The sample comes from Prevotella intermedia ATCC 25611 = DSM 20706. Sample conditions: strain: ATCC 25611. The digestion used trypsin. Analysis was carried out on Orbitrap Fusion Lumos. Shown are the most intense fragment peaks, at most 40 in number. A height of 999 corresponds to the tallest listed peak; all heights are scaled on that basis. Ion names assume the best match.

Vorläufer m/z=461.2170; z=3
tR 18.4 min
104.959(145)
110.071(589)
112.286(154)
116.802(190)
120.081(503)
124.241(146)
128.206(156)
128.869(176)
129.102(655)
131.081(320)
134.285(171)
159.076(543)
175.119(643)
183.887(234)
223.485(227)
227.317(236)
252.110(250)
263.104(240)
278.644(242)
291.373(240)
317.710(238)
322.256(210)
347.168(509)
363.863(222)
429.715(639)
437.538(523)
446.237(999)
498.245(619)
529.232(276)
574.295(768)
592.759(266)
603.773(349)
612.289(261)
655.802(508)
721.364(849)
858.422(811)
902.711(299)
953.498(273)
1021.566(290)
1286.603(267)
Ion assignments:
- y1 +R, 175.119
- y3 +GD, 347.168
- y4 +V, 446.237
- y5 +Q, 574.295
- y6 +F, 721.364
- y7 +H, 858.422
- y7++, 429.715
- y8++ +H, 498.245
- y10++ +NN, 612.289
- y11++ +S, 655.802
- y11+++, 437.538
- b2 +AS, 159.076
- y5-H2O++, 278.644
- y10-NH3++, 603.773
- a2, 131.081
- int(NH), 252.110
- H immonium, 110.071
- F immonium, 120.081
Best candidate: ASNNHHFQVGDR
Estimated confidence: very strong
PTMs: none
Elemental formula: C57H84N22O19
Precursor mass error: +0.6 ppm
Matched intensity: 65%
Bonds covered: 9 of 11
Precursor neutral mass: 1380.629 Da
Termini: one end was not made by the enzyme
Residues whose order the peaks leave open: G10-D11